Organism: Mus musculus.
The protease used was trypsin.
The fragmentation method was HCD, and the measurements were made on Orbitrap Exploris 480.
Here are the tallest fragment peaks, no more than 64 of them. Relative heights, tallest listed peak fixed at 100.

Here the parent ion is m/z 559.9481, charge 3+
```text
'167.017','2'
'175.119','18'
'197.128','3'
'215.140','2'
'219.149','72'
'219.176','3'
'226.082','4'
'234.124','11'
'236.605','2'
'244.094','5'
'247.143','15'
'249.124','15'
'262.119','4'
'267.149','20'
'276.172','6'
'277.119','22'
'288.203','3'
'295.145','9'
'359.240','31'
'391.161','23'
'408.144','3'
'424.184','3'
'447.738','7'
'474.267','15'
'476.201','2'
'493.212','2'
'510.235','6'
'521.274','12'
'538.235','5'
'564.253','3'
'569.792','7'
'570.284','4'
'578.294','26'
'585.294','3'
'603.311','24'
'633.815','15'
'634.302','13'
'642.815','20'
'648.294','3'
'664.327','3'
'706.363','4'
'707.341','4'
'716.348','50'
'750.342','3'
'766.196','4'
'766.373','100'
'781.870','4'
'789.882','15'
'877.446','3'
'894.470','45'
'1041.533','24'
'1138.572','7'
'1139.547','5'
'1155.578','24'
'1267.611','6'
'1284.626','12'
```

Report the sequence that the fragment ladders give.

The precursor, m/z 559.9481 with charge state 3+, has neutral mass 1676.822 Da.

For the y series, read from the C-terminus and start from water plus a proton (19.018):
y1 175.119: +156.101 = R
y2 288.203: +113.084 = L/I
y3 359.240: +71.037 = A
y4 474.267: +115.027 = D
y5 603.311: +129.044 = E
y6 766.373: +163.062 = Y
y7 894.470: +128.097 = K
y8 1041.533: +147.063 = F
y9 1155.578: +114.045 = N
y10 1284.626: +129.048 = E
How far from the last y ion to MH+? 393.20 = unidentified residues

These steps get as far as {393.20}ENFKYEDALR, leaving the gaps open. Mass does not tell L from I, so L stands for either.

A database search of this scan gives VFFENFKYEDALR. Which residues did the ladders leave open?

Gap 393.20 -> VFF (393.205)
The peptide's calculated mass is 1676.820 Da.

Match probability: 0.99
Assigned peaks: y(1) = 175.119 | a(2) = 219.149 | EN-H2O internal = 226.082 | NF-CO internal = 234.124 | EN internal = 244.094 | b(2) = 247.143 | FE-CO internal = 249.124 | NF internal = 262.119 | FF-CO internal = 267.149 | FK internal = 276.172 | FE internal = 277.119 | y(2) = 288.203 | FF internal = 295.145 | y(3) = 359.240 | FEN internal = 391.161 | FFE internal = 424.184 | y(7)²⁺ = 447.738 | y(4) = 474.267 | y(8)²⁺ = 521.274 | y(9)²⁺ = 578.294 | y(5)-H2O = 585.294 | y(5) = 603.311 | y(10)-H2O²⁺ = 633.815 | y(10)-NH3²⁺ = 634.302 | y(10)²⁺ = 642.815 | y(11)-H2O²⁺ = 707.341 | y(11)²⁺ = 716.348 | y(6) = 766.373 | y(12)²⁺ = 789.882 | y(7)-NH3 = 877.446 | y(7) = 894.470 | y(8) = 1041.533 | y(9) = 1155.578 | y(10) = 1284.626